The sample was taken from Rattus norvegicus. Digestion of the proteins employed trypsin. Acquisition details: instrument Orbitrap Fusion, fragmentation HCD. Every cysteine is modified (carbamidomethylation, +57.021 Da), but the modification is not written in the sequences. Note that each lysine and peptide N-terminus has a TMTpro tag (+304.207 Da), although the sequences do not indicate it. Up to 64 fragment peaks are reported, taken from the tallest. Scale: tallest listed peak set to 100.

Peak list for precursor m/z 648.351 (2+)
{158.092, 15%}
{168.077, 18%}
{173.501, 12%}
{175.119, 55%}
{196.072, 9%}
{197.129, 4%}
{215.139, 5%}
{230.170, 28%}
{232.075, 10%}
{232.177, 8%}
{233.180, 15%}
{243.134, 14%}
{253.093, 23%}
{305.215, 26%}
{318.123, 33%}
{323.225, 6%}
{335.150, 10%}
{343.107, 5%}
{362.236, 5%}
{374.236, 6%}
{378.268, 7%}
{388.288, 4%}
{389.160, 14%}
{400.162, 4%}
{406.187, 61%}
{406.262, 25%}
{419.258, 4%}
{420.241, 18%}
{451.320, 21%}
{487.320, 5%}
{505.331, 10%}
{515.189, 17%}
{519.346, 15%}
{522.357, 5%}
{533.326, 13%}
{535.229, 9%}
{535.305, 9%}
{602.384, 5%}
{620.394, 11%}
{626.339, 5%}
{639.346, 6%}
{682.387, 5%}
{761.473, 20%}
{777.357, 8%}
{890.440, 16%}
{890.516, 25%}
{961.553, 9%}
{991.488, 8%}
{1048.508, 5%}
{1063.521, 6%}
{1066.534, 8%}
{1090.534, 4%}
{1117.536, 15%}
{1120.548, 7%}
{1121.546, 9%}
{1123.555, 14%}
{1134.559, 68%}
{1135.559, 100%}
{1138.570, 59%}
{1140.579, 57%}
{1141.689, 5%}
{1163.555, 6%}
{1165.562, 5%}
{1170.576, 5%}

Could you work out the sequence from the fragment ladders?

The 2+ precursor ion, m/z 648.351, has neutral mass 1294.687 Da.

Series: y; read from: C-terminus; start: water plus a proton (19.018):
y1 175.119: +156.101 = R
y2 335.150: +160.031 = C(+57.02)
y3 406.187: +71.037 = A
y4 535.229: +129.042 = E
y6 777.357: +242.128 = possibly E + L/I (order not shown)
y7 890.440: +113.083 = L/I
Intact peptide (MH+) less the final y ion: 405.25 = T with the terminal +304.21

Beginning at a proton (1.007), read the b ions from the N-terminus:
b1 406.262: +405.255 = T with the terminal +304.21
b2 519.346: +113.084 = L/I
b4 761.473: +242.127 = possibly E + L/I (order not shown)
b5 890.516: +129.043 = E
b6 961.553: +71.037 = A
Step from the final b ion to the whole peptide (MH+ - H2O): 316.13 = possibly C(+57.02) + R (order not shown)

These steps get as far as TL[242.127]EACR, leaving the gaps open. L is written for L/I.

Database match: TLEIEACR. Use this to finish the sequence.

- EI: calculated 242.127, observed 242.127
Calculated mass 1294.688 Da; observed 1294.687 Da.

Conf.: high, 99%
Peaks accounted for: y1-NH3+ = 158.092; y1+ = 175.119; intact tag = 305.215; y2-NH3+ = 318.123; y2+ = 335.150; a1+ = 378.268; y3-NH3+ = 389.160; y3+ = 406.187; b1+ = 406.262; b2+ = 519.346; y4+ = 535.229; a3+ = 620.394; precursor-H2O++ = 639.346; b4+ = 761.473; y6+ = 777.357; y7+ = 890.440; b5+ = 890.516; b6+ = 961.553